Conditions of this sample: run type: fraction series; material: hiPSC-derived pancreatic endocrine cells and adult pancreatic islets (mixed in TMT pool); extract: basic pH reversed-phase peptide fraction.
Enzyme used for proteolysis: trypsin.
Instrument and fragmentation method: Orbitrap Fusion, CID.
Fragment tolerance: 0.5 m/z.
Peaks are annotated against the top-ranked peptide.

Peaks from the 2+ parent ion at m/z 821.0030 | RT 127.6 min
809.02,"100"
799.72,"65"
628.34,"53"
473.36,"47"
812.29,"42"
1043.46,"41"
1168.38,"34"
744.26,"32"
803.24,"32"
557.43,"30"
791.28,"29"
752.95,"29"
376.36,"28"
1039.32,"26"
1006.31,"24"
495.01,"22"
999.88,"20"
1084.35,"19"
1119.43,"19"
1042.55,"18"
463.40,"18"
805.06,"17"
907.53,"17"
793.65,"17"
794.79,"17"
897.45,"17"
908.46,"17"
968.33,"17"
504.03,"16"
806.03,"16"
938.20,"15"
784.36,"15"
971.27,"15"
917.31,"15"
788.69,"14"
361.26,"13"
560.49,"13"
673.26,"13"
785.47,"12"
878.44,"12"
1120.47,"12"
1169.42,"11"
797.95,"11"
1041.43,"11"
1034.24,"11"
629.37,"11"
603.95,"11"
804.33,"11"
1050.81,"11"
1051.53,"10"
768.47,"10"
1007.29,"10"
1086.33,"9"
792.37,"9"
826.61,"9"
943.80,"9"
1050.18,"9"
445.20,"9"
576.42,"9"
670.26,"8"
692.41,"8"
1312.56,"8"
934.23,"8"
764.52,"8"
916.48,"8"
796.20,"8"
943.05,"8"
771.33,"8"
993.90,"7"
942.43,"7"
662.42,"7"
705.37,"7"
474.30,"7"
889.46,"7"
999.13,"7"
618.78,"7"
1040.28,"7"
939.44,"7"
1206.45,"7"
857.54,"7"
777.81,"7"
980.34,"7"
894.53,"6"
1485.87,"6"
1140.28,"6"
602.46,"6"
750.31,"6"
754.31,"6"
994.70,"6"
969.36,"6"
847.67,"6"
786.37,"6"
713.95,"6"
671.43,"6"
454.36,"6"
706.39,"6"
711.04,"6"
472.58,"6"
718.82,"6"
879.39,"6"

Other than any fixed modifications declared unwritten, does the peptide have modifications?
Yes, list a TMT 6/10/11-plex tag on the N-terminus and a TMT 6/10/11-plex tag on K11.

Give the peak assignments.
{"376.36": "y1", "473.36": "y2", "602.46": "y3", "673.26": "y4", "744.26": "y5", "857.54": "y6", "971.27": "y7", "1084.35": "y8", "1312.56": "y10", "557.43": "b3", "670.26": "b4", "784.36": "b5", "897.45": "b6", "968.33": "b7", "1039.32": "b8", "1168.38": "b9", "812.29": "precursor-H2O(2+)", "474.30": "y2 iso1", "969.36": "b7 iso1", "1040.28": "b8 iso1", "1169.42": "b9 iso1"}

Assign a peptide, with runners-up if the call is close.
* [TMT6plex]-VLDINLAAEPK[TMT6plex]: 0.99

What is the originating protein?
Heterogeneous nuclear ribonucleoproteins C1/C2 (HNRNPC, P07910), residues 79 to 89.

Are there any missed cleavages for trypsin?
No, none.

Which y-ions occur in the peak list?
y1, y2, y3, y4, y5, y6, y7, y8 and y10.

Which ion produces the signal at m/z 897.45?
At m/z 897.45 the ion is b6, which denotes the first 6 residues (VLDINL), charge 1+.